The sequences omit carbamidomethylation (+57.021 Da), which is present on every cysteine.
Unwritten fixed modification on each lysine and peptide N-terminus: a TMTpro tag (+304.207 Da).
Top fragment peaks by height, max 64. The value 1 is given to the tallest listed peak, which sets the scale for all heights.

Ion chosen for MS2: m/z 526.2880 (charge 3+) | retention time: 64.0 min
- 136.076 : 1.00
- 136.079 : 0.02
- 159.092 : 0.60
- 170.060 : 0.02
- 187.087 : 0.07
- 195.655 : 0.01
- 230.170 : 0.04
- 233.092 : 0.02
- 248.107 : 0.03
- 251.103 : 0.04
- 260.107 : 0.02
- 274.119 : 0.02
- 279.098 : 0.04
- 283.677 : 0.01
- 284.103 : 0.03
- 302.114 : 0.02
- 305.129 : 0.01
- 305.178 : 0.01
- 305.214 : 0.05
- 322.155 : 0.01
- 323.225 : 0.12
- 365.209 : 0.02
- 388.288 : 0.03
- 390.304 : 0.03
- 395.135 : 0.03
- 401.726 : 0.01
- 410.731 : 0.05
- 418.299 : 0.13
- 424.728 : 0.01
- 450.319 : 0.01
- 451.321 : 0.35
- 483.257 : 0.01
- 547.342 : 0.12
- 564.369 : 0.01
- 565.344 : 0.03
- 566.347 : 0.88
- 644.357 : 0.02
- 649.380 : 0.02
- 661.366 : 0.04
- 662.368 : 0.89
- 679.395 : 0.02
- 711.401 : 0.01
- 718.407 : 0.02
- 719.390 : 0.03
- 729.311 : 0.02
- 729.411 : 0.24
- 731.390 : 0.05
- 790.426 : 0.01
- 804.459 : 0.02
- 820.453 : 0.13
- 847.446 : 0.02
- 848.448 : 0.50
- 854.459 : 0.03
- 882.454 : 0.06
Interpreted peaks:
immonium Y: 136.076
immonium W: 159.092
int(YD-CO): 251.103
int(DW-CO): 274.119
int(YD): 279.098
y2 2+: 283.677
int(DW): 302.114
tag ion: 305.214
y3 2+: 365.209
a1: 390.304
b1: 418.299
y1: 451.321
b2: 547.342
y2: 566.347
b3-H2O: 644.357
b3: 662.368
y3-H2O: 711.401
y3: 729.411
a4: 820.453
b4: 848.448
Peptide: IQ(deam)DWYDK
Match confidence: confident, 99%
Modified residues: deamidation on Q2
Elemental formula: C61[13C]14H111N11[15N]4O21
Calculated mass: 1575.8430 Da
Intensity explained: 84%
Bonds covered: 6 of 6
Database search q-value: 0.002
Source protein: Keratin, type I cytoskeletal 9 (KRT9, P35527)
Protein positions: 185-191
Organism: Homo sapiens
Observed mass: 1575.842 Da

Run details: The sample analysed here came from Mus musculus. Conditions of this sample: extract: streptavidin-enriched biotinylated proteins; fraction: fraction 5. The proteins underwent trypsin digestion. Which fragmentation method? HCD.